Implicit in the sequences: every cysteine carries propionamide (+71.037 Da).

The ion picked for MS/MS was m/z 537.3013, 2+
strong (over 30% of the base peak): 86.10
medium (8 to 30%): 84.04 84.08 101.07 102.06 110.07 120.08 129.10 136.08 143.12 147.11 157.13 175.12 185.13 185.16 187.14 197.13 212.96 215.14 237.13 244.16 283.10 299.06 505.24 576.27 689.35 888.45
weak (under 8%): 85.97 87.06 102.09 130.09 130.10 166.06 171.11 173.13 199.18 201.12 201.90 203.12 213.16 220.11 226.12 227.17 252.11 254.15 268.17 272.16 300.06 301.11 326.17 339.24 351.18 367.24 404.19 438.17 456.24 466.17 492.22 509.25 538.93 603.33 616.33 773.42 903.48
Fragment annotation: 175.12: y1 +R, 404.19: y4 +GGN(deam), 505.24: y5 +T, 576.27: y6 +A, 689.35: y7 +L, 903.48: y9 +TI, 171.11: b2 +VA, 272.16: b3 +T, 254.15: b3-H2O, 367.24: b4-H2O, 143.12: a2, 244.16: a3, 86.10: immonium L/I
Potential peptides:
- VATILATGGN(deam)R | probable, 95%
Mods: deamidation on N10
Precursor error: +0.3 ppm
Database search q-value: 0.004
Neutral mass: 1072.588 Da

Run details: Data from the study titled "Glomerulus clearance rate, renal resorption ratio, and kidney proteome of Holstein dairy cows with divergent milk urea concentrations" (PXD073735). The sample was prepared from Bos taurus. Recorded for this sample: strain: German Holstein; material: kidney cortex and medulla; medium: total mixed ration, 15% crude protein. Protein cleavage by trypsin. Data were collected on Q Exactive HF.